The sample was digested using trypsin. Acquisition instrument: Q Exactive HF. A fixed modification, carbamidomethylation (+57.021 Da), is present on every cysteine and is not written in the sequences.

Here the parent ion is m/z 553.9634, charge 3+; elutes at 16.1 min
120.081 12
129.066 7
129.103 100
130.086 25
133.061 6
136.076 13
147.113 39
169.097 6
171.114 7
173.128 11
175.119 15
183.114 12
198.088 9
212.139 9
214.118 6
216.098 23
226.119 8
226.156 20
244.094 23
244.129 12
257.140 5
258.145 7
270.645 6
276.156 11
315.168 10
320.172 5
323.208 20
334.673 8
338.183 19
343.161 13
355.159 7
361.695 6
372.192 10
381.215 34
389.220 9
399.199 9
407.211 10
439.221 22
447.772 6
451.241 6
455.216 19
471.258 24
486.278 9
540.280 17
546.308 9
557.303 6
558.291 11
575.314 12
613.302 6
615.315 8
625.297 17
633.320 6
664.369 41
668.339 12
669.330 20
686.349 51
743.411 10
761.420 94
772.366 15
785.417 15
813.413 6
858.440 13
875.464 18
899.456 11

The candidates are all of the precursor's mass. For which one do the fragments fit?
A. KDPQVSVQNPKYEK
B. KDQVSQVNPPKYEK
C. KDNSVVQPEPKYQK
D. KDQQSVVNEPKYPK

The peptide is KDQVSQVNPPKYEK (B). Match counts for b and y ions: 5 for A, 14 for B, 2 for C and 9 for D.

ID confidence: high, 99%
Explained peaks:
147.11: y1 +K
276.16: y2 +E
439.22: y3 +Y
664.37: y5 +PK
761.42: y6 +P
381.22: y6^2
875.46: y7 +N
244.13: b2 +KD
372.19: b3 +Q
471.26: b4 +V
558.29: b5 +S
686.35: b6 +Q
785.42: b7 +V
899.46: b8 +N
129.10: y1-H2O
130.09: y1-NH3
258.15: y2-H2O
743.41: y6-H2O
858.44: y7-NH3
226.12: b2-H2O
355.16: b3-NH3
540.28: b5-H2O
270.65: b5-H2O^2
668.34: b6-H2O
334.67: b6-H2O^2
198.09: internal-SQ-H2O
214.12: internal-VN
216.10: internal-SQ
226.16: internal-PK
244.09: internal-DQ
315.17: internal-QVS
323.21: internal-PPK
343.16: internal-DQV
389.22: internal-PKY
615.32: internal-PPKYE
136.08: imm. Y